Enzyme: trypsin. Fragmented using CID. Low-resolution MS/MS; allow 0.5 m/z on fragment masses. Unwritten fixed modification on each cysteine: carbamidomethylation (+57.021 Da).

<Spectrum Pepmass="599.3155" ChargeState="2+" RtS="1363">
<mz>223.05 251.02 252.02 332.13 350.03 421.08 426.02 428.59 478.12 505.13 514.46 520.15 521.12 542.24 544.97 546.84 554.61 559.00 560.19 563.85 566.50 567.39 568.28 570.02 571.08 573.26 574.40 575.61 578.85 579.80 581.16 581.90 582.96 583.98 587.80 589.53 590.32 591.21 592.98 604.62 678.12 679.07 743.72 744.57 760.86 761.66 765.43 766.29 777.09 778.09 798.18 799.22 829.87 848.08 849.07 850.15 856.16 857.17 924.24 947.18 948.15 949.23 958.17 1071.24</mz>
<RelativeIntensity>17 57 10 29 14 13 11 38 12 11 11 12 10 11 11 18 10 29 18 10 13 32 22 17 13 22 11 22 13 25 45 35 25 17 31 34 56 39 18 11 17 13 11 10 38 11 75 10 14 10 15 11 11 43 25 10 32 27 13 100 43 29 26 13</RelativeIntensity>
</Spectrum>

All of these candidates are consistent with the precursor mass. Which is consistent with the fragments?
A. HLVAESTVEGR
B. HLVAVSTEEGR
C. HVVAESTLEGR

B
Per candidate, the matched b and y ions number 6 for A, 9 for B and 2 for C.

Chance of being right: 99%
Matched peaks:
223.05	a2
251.02	b2
332.13	b3-H2O
350.03	b3
421.08	b4
520.15	b5
590.32	precursor-H2O(2+)
678.12	y6
777.09	y7
848.08	y8
849.07	y8 isotope
947.18	y9
948.15	y9 isotope